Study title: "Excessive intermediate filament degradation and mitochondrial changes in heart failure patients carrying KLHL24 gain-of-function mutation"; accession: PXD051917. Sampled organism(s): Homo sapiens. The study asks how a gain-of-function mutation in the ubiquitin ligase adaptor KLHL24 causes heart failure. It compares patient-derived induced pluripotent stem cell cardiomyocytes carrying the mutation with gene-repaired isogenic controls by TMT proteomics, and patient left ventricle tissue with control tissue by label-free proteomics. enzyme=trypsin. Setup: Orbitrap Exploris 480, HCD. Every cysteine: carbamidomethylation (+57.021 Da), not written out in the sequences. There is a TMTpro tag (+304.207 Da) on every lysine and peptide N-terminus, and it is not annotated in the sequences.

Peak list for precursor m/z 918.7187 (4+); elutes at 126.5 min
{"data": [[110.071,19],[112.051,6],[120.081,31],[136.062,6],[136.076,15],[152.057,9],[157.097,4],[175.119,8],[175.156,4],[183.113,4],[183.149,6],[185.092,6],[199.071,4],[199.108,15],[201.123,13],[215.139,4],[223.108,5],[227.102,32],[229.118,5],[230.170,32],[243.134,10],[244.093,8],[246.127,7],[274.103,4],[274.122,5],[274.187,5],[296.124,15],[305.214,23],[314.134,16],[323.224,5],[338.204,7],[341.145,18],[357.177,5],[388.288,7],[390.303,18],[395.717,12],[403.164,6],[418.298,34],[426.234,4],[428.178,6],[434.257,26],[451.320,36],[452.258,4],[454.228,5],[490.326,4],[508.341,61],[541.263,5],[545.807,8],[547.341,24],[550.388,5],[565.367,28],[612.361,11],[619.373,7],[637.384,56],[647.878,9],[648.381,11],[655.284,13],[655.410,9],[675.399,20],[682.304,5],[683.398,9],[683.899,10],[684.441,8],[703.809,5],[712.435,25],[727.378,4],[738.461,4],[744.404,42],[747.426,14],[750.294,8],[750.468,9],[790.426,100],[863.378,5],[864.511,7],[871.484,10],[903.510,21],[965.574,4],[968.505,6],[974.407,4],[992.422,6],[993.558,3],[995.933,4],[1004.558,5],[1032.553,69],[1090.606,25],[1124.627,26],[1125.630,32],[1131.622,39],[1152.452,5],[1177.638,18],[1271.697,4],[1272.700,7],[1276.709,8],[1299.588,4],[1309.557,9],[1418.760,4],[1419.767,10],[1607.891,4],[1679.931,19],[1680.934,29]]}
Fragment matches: y1 +K at 451.320 | y2 +G at 508.341 | y3 +E at 637.384 | y4 +I at 750.468 | y5 +N at 864.511 | y6 +E at 993.558 | y7 +P at 1090.606 | y7(2+) at 545.807 | y8 +S at 1177.638 | y9 +V at 1276.709 | b1 +E at 434.257 | b2 +L at 547.341 | b3 +Q at 675.399 | b4 +D at 790.426 | b5 +I at 903.510 | b6 +E at 1032.553 | b7 +V at 1131.622 | y3-H2O at 619.373 | a6 at 1004.558 | internal SGE at 274.103 | internal PES-H2O at 296.124 | internal PES at 314.134 | internal PEN at 341.145 | internal LQD at 357.177 | internal LEC at 403.164 | internal SPEN at 428.178 | internal PENI at 454.228 | Y immonium at 136.076 | tag ion at 305.214
Putative IDs:
1. ELQDIEVPESYSGELECIVSPENIEGK (99%)
Elemental formula: C147[13C]14H257N33[15N]4O57S
Theoretical neutral mass: 3670.8421 Da
Error: +1.0 ppm
Cleavages seen: 16 of 26
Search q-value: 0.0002
Source protein: Titin (TTN, Q8WZ42)
Precursor neutral mass: 3670.846 Da
Probable second peptide in the scan: IFFPGVSEFGK, charge 2, m/z 918.53; its peaks: b2 at 565.367 | y3 at 655.410 | b3 at 712.435 | y5 at 871.484 | b6 at 965.574 | y8 at 1124.627 | y9 at 1271.697 | y10 at 1418.760